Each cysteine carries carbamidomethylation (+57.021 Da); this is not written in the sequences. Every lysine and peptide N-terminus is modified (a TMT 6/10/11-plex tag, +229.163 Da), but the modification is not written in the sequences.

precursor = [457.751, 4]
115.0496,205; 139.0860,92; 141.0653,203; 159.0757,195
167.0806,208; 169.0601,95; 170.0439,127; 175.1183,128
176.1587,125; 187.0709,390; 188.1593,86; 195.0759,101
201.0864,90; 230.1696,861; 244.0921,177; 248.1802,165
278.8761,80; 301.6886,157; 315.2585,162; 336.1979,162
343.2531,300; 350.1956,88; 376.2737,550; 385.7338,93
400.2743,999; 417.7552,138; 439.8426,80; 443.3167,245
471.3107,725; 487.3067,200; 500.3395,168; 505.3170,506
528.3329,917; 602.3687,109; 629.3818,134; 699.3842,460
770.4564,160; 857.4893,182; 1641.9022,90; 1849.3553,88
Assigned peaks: 115.0496 [GG internal], 139.0860 [S[Dehydrated]P-CO internal], 141.0653 [AS-H2O internal], 159.0757 [AS internal], 167.0806 [S[Dehydrated]P internal], 169.0601 [GE-H2O internal], 187.0709 [GE internal], 201.0864 [EA internal], 230.1696 [intact tag], 244.0921 [GEG internal], 301.6886 [y3 2+], 315.2585 [a1], 336.1979 [y4 2+], 343.2531 [b1], 376.2737 [y1], 385.7338 [y5 2+], 400.2743 [b2], 443.3167 [a3], 471.3107 [b3], 487.3067 [y2-H2O], 500.3395 [a4], 505.3170 [y2], 528.3329 [b4], 602.3687 [y3], 770.4564 [y5], 857.4893 [y6]
Best hit: LGAGEGGEASVS[Dehydrated]PEK (confidence 90%)
PTMs: dehydration on S12
Calculated mass: 1826.9780 Da
Explained intensity: 81%
Bonds covered: 10 of 14
Taxon: Homo sapiens

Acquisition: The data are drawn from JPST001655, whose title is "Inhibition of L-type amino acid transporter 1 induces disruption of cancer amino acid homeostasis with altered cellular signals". This sample is of Homo sapiens origin. Experimental condition: material: biliary tract cancer cells; strain: KKU-055; time: 30 min; extract: Fe(III)-IMAC phosphopeptide enrichment. Digested with trypsin. Spectra from Q Exactive.